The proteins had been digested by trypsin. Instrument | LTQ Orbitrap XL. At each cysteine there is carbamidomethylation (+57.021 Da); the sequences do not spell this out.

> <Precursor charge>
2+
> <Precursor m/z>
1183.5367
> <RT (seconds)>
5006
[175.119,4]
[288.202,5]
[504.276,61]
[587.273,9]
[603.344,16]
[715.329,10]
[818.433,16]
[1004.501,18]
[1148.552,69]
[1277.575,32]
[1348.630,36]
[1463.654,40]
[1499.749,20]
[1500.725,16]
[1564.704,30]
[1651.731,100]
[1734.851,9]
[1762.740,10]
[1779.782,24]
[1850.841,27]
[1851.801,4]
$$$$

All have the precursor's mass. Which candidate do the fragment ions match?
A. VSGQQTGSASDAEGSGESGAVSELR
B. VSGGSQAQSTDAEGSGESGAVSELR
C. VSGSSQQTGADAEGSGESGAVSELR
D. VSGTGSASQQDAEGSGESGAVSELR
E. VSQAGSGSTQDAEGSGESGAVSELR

Option B, VSGGSQAQSTDAEGSGESGAVSELR.

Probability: 99%
Annotation:
175.119	y1
288.202	y2
504.276	y4
587.273	b7
603.344	y5
715.329	b8
818.433	y8
1004.501	y10
1148.552	y12
1348.630	y14
1463.654	y15
1564.704	y16
1651.731	y17
1779.782	y18
1850.841	y19